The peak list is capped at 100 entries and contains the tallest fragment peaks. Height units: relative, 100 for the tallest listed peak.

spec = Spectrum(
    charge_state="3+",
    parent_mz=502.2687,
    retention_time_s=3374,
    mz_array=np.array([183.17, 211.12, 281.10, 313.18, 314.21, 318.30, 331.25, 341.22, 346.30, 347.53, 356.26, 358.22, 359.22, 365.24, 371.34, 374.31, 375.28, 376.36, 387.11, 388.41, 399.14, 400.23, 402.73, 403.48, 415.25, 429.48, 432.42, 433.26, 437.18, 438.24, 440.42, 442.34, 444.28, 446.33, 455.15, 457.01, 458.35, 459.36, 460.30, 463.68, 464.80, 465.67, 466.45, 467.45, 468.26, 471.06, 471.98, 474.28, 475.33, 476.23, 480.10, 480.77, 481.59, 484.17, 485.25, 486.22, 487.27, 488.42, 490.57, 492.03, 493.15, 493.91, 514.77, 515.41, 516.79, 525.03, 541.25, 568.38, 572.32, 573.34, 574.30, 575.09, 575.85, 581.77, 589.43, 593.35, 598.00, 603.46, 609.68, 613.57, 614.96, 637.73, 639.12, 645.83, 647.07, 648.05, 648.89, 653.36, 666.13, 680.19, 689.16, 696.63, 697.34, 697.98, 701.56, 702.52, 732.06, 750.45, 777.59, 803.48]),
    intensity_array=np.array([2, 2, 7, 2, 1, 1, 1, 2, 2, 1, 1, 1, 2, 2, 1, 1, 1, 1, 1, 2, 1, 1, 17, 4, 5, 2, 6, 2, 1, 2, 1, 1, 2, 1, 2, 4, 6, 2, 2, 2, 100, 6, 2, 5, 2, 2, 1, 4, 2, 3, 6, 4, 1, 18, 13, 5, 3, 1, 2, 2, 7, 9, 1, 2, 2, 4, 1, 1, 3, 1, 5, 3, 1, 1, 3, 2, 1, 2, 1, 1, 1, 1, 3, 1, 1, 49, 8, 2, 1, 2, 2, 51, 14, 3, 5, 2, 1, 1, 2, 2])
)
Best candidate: LPFVDESKEAIEK (0.99)
Elemental formula: C68H109N15O23; Calculated monoisotopic mass: 1503.7821 Da; Error: +1.5 ppm; Backbone bonds with an ion: 6 of 12; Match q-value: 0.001; Protein: Ferrous iron transport protein B (feoB1, A0AAX3GWW5); Position in protein: 171-183; Taxon: Clostridioides difficile
Assigned peaks:
589.43  y(5)
402.73  y(7)²⁺
467.45  y(8)²⁺
574.30  y(10)²⁺
648.05  y(11)²⁺
696.63  y(12)²⁺
464.80  y(12)³⁺
211.12  b(2)
183.17  a(2)

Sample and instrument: The biological source of the sample is Clostridioides difficile 050-P50-2011. Proteolytic enzyme: trypsin. Spectra were recorded on LTQ Orbitrap Elite using CID fragmentation. Fragment masses are of low resolution, good to about 0.5 m/z.